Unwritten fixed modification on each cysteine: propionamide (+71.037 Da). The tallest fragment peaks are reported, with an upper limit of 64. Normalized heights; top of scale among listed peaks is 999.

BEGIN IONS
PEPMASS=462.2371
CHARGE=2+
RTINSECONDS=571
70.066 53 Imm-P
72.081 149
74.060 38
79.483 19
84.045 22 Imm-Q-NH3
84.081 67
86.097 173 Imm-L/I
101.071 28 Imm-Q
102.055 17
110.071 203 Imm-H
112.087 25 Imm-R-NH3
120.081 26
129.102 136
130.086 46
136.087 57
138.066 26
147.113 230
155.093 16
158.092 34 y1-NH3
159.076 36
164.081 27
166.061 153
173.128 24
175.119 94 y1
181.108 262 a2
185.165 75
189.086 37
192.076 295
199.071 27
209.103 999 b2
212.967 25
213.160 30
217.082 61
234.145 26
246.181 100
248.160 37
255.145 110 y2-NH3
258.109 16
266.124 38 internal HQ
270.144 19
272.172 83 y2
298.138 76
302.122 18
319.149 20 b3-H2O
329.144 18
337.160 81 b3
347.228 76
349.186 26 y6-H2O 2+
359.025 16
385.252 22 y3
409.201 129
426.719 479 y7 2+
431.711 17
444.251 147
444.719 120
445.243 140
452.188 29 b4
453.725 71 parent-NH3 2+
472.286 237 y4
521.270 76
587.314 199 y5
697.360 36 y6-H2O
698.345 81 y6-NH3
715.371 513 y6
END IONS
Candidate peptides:
1) AHQDSLPR | confident
PTMs: none | Share of listed intensity explained: 60% | Bond coverage: 7 of 7 | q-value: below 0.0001 | Protein match: Carnitine O-acetyltransferase (CRAT, Q08DN5) | Location: 30-37 | Neutral mass: 922.460 Da

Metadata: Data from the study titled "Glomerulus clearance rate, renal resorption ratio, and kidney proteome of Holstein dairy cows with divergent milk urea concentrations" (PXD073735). Organism of origin: Bos taurus. Conditions of this sample: strain: German Holstein; material: kidney cortex and medulla; medium: total mixed ration, 15% crude protein. Cleaved with trypsin. Measured on Q Exactive HF.